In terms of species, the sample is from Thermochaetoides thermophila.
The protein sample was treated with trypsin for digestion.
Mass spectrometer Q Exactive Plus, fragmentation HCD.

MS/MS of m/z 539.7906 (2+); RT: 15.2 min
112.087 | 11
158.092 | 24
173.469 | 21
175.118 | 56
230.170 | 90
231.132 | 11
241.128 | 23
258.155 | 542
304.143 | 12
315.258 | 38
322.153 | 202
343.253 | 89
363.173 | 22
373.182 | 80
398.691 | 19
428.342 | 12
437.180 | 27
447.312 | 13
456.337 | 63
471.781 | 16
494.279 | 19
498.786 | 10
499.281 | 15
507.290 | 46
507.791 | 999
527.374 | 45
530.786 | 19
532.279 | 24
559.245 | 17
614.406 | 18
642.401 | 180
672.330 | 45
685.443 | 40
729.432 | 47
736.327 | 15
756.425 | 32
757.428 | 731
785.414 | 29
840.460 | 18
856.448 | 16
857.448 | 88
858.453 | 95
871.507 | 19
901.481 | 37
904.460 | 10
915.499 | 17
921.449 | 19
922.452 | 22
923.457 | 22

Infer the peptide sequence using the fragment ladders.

The precursor sits at m/z 539.7906 with charge 2+, so the neutral mass is 1077.567 Da.

Series: y; read from: C-terminus; start: water plus a proton (19.018):
y1 175.118: +156.100 = R
y2 322.153: +147.035 = M(+15.99)
y3 437.180: +115.027 = D
y ion 736.327: +299.147 = a gap (could be L/I + W, in either order)
From: last y ion; to: whole peptide (MH+); difference: 342.25 = L/I with the terminal +229.16

b ions: N-terminus first, starting mass one proton (1.007):
b1 343.253: +342.246 = L/I with the terminal +229.16
b2 456.337: +113.084 = L/I
b3 527.374: +71.037 = A
b4 642.401: +115.027 = D
b5 757.428: +115.027 = D
b6 904.460: +147.032 = M(+15.99)
Last b ion to whole peptide (MH+, less water): 156.10 = R

Assigned peptide (tmt)-LLADDM(ox)R, theoretical mass 1077.569 Da. Caveat: nothing in these steps tells L from I.

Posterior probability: 99%
Assignments: 112.087: Imm-R-NH3; 158.092: y1-NH3; 175.118: y1; 230.170: whole tag; 258.155: y2-CH4SO; 304.143: y2-H2O; 315.258: a1; 322.153: y2; 343.253: b1; 373.182: y3-CH4SO; 428.342: a2; 437.180: y3; 456.337: b2; 507.791: parent-CH4SO++; 527.374: b3; 530.786: parent-H2O++; 559.245: y5-CH4SO; 614.406: a4; 642.401: b4; 672.330: y6-CH4SO; 729.432: a5; 736.327: y6; 757.428: b5; 840.460: b6-CH4SO; 904.460: b6